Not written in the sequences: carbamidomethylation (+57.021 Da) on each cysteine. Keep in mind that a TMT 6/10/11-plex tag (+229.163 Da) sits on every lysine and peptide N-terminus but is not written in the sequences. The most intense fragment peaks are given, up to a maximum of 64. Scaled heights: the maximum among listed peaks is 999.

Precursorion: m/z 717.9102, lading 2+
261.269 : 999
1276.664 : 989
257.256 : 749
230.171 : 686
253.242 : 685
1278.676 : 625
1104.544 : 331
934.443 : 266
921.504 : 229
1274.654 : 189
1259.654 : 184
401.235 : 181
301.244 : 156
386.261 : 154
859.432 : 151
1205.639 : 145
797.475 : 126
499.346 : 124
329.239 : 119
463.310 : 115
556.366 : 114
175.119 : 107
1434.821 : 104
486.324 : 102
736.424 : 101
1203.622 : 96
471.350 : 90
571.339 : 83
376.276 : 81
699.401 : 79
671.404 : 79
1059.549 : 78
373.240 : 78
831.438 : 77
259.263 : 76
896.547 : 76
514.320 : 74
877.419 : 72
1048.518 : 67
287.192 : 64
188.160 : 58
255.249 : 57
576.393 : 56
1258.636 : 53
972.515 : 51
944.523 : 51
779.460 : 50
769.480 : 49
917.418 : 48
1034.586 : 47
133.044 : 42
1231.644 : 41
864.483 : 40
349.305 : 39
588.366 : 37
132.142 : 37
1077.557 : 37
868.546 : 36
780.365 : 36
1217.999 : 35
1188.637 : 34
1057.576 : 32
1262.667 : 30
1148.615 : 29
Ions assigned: 376.276 y1 +K | 463.310 y2 +S | 576.393 y3 +L | 736.424 y4 +C | 864.483 y5 +Q | 921.504 y6 +G | 1034.586 y7 +I | 287.192 b1 +G | 401.235 b2 +N | 514.320 b3 +I | 571.339 b4 +G | 699.401 b5 +Q | 859.432 b6 +C | 972.515 b7 +L | 1059.549 b8 +S | 373.240 a2 | 486.324 a3 | 671.404 a5 | 831.438 a6 | 944.523 a7 | 1434.821 precursor | 133.044 Imm-C(cam) | 230.171 intact tag
First choice: GNIGQCLSK [0.99]
Mods: only the fixed ones | Calculated mass: 1433.8066 Da | Share of listed intensity explained: 27% | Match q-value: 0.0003 | From protein: Leucine-rich PPR motif-containing protein, mitochondrial (MGAL_10B060224, A0A8B6CJW3) | Protein positions: 433-441 | Measured neutral mass: 1433.806 Da
Another precursor seems to contribute: VGIGPGSVCTTR [z=2] - 175.119 y1 | 386.261 b2 | 499.346 b3 | 556.366 b4 | 780.365 y7 | 797.475 b7 | 877.419 y8 | 896.547 b8 | 934.443 y9 | 1104.544 y11

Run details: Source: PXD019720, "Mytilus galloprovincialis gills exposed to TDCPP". Sample organism: Mytilus galloprovincialis. Digestion: trypsin. The mass spectrometer was LTQ Orbitrap Elite.